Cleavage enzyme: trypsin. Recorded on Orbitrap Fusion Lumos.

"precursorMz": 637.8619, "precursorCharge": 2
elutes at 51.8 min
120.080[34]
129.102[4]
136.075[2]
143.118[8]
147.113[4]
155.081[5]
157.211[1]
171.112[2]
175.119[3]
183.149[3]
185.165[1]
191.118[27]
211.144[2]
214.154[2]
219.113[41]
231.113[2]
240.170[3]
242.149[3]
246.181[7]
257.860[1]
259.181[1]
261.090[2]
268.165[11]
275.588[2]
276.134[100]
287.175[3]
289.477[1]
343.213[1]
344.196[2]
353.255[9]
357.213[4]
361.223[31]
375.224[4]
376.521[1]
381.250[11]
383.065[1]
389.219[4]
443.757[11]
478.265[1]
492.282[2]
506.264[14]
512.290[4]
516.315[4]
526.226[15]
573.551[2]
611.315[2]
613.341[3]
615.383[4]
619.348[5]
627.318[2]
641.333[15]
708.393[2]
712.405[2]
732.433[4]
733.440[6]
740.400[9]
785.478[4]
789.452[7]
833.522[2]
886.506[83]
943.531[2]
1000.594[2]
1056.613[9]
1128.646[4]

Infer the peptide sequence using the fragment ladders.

Precursor: m/z 637.8619; charge: 2+; neutral mass: 1273.709 Da.

y ions read from the C-terminal end; the starting point is water plus a proton (19.018):
y1 147.113: +128.095 = K
y2 246.181: +99.068 = V
y3 375.224: +129.043 = E
y4 506.264: +131.040 = M
y5 619.348: +113.084 = L/I
y6 732.433: +113.085 = L/I
y7 789.452: +57.019 = G
y8 886.506: +97.054 = P
y10 1056.613: +170.107 = a gap that may be A + V, or G + L/I (this step gives no order)
Remaining mass between the last y ion and MH+: 218.10 = a gap that may be A + F (this step gives no order)

b series, N-terminal residue first, counted from a proton (1.007):
b2 219.113: +218.106 = a gap that may be A + F (this step gives no order)
b3 276.134: +57.021 = G
b4 389.219: +113.085 = L/I

Reading, N- to C-terminus: [218.106 Da]GLPGLLMEVK (unresolved stretches are given as masses). L = Leu or Ile.

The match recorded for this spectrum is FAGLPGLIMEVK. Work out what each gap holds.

- FA: calculated 218.106, observed 218.106
The peptide's calculated mass is 1273.710 Da.

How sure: 99%
Explained peaks: 147.113 y1, 246.181 y2, 375.224 y3, 506.264 y4, 619.348 y5, 732.433 y6, 789.452 y7, 886.506 y8, 443.757 y8++, 1056.613 y10, 219.113 b2, 276.134 b3, 389.219 b4, 129.102 y1-H2O, 357.213 y3-H2O, 191.118 a2, 361.223 a4, 143.118 int. GL-CO, 155.081 int. PG, 171.112 int. GL, 183.149 int. LP-CO, 211.144 int. LP, 242.149 int. AGL, 261.090 int. ME, 268.165 int. GLP, 381.250 int. LPGL, 512.290 int. PGLIM, 641.333 int. PGLIME, 120.080 F immonium